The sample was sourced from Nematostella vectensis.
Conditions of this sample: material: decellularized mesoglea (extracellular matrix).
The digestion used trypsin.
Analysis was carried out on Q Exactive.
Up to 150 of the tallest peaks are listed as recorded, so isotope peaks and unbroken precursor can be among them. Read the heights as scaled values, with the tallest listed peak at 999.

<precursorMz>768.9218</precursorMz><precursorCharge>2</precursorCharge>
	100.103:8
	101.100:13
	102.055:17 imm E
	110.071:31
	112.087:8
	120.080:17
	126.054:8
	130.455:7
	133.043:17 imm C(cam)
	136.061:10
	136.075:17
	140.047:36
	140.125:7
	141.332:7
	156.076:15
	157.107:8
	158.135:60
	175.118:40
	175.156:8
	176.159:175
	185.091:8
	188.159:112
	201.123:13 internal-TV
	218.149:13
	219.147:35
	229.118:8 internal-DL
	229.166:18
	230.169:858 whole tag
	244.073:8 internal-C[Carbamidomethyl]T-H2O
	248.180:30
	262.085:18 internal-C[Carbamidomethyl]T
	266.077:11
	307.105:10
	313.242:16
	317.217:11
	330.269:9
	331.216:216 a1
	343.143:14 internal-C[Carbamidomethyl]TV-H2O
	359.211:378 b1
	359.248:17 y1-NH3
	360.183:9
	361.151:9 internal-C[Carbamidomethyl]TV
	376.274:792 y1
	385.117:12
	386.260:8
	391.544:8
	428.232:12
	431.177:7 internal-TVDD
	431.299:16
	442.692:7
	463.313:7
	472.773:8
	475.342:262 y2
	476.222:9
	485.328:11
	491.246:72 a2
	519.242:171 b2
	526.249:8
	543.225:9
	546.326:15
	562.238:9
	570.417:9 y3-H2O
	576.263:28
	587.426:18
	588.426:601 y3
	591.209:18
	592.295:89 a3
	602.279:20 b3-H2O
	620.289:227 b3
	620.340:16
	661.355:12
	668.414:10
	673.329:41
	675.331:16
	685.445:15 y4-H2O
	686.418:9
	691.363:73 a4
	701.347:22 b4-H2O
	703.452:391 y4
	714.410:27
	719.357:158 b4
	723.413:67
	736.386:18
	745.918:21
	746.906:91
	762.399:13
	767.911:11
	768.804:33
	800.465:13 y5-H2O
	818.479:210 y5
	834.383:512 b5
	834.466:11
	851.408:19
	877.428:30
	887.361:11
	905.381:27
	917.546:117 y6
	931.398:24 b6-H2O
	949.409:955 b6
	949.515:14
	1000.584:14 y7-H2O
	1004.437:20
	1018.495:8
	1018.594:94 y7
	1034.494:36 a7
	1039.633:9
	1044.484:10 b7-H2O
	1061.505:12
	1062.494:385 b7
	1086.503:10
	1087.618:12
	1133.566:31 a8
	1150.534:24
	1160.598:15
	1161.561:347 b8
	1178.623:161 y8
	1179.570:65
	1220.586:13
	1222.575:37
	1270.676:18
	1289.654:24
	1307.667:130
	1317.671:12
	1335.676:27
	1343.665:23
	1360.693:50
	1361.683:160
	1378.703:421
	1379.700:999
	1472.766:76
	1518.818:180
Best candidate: [TMT6plex]-EC[Carbamidomethyl]TVDDLVK[TMT6plex], probability 0.99
Mods: a TMT 6/10/11-plex tag on the N-terminus, carbamidomethylation on C2 and a TMT 6/10/11-plex tag on K9; Calculated mass: 1535.8271 Da; Matched intensity: 66%; Precursor neutral mass: 1535.829 Da